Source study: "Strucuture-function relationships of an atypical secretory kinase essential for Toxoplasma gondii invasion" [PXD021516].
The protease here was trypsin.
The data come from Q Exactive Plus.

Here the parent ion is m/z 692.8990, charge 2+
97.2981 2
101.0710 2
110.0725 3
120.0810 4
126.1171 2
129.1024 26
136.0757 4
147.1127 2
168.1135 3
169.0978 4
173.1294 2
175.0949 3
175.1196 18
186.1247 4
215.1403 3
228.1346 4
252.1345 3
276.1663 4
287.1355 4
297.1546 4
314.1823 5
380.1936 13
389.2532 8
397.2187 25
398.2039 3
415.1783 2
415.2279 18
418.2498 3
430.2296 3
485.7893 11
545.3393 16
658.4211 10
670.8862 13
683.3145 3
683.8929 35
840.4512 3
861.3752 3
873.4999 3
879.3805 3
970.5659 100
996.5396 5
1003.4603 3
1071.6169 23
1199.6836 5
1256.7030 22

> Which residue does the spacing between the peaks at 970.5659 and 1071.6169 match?
Gap: 101.0510 | Match: threonine (T) | Residue mass: 101.0477

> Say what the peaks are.
970.5659 y9, 683.8929 parent-H2O++, 397.2187 b4-H2O, 1071.6169 y10, 1256.7030 y12, 415.2279 b4, 175.1196 y1, 545.3393 y5, 485.7893 y9++, 658.4211 y6, 389.2532 y3, 314.1823 b3, 1199.6836 y11, 996.5396 b10, 186.1247 b2, 297.1546 b3-NH3, 287.1355 int. GQT, 169.0978 b2-NH3, 398.2039 b4-NH3, 215.1403 int. TL, 168.1135 b2-H2O, 840.4512 b8, 873.4999 y8, 101.0710 imm Q

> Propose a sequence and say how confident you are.
KGQTPSQIGVTLR (0.98)